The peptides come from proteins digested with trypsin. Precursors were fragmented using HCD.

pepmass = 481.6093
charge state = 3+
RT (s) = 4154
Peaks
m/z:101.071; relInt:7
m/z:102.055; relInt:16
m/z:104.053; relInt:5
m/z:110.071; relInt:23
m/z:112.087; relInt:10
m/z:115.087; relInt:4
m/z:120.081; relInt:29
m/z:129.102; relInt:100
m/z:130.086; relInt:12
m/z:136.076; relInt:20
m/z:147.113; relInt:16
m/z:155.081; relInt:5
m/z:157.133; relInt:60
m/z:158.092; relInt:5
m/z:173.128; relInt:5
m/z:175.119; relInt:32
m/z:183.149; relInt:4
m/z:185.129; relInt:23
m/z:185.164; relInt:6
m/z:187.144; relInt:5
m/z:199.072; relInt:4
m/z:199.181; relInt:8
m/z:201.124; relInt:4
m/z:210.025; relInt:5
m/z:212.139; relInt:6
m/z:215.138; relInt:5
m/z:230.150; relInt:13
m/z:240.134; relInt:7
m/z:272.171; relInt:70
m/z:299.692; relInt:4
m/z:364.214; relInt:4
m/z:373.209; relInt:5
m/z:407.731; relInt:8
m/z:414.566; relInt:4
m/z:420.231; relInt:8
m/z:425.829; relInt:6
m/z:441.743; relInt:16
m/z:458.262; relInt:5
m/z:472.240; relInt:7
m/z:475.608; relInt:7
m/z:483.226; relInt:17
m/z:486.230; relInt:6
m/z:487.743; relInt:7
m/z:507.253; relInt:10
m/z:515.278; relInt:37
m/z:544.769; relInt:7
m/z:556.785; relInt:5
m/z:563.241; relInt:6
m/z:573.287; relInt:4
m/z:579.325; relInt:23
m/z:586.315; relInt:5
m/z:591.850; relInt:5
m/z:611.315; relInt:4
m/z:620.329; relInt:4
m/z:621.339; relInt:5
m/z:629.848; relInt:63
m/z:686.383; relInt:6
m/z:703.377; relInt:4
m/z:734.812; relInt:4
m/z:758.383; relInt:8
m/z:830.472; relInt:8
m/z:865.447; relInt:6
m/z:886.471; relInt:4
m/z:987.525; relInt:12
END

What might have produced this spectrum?
ALTKFPERVEPR
Confidence: 0.99
Not ruled out: none

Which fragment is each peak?
175.119 y1 +R | 272.171 y2 +P | 441.743 y7++ | 515.278 y8++ +F | 579.325 y9++ +K | 629.848 y10++ +T | 420.231 y10+++ | 185.129 b2 +AL | 158.092 y1-NH3 | 865.447 y7-NH3 | 621.339 y10-NH3++ | 157.133 a2 | 475.608 precursor-H2O+++ | 187.144 internal LT-CO | 212.139 internal TK-H2O | 215.138 internal LT | 230.150 internal TK | 611.315 internal PERVE | 102.055 imm. E | 112.087 imm. R-NH3 | 120.081 imm. F